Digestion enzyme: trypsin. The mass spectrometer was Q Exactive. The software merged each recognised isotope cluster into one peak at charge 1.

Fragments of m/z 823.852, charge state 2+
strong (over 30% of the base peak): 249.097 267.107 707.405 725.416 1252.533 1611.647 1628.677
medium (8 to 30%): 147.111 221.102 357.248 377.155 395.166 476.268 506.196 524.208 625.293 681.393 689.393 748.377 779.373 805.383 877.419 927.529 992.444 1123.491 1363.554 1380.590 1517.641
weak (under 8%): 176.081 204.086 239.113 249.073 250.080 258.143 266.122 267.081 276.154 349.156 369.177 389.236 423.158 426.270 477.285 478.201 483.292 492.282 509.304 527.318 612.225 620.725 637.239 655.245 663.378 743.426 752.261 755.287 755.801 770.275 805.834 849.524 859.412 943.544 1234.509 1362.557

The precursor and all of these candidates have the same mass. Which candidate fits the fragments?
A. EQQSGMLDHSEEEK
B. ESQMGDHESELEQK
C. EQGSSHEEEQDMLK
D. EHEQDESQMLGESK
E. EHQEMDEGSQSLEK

The answer is E.

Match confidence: 0.99
Peak labels: 267.107 b2; 1252.533 y11; 249.097 b2-H2O; 1380.590 y12; 1363.554 y12-NH3; 1517.641 y13; 992.444 y9; 1123.491 y10; 395.166 b3; 877.419 y8; 377.155 b3-H2O; 506.196 b4-H2O; 748.377 y7; 476.268 y4; 524.208 b4; 147.111 y1; 1362.557 y12-H2O; 1234.509 y11-H2O; 276.154 y2; 258.143 y2-H2O; 389.236 y3; 266.122 internal HQ; 637.239 b5-H2O; 770.275 b6; 752.261 b6-H2O; 655.245 b5; 859.412 y8-H2O; 620.725 b11-H2O++; 239.113 a2